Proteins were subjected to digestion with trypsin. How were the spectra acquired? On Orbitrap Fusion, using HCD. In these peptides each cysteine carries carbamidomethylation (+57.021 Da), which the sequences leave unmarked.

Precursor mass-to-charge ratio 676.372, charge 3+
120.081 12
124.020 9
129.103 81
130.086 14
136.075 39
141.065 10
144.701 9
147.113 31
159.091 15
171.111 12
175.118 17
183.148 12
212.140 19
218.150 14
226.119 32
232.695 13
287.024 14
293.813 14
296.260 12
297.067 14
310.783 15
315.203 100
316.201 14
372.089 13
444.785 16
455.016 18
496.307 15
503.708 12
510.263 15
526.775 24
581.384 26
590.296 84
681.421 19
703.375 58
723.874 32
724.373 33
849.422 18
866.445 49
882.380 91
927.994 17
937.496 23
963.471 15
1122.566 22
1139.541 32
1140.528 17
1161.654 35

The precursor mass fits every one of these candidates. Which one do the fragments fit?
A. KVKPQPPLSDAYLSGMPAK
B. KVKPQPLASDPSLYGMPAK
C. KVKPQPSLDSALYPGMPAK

A (KVKPQPPLSDAYLSGMPAK). Counting the matched b and y ions gives 12 for A, 7 for B and 5 for C.

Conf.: 99%
Assignments: 129.103 is y1-H2O+; 130.086 is y1-NH3+; 136.075 is imm. Y; 147.113 is y1+; 218.150 is y2+; 226.119 is internal PQ; 315.203 is y3+; 444.785 is b8++; 581.384 is b5+; 590.296 is y6+; 703.375 is y7+; 723.874 is y14++; 724.373 is y14++ iso1; 849.422 is y8-NH3+; 866.445 is y8+; 937.496 is y9+; 1139.541 is y11+; 1161.654 is b11+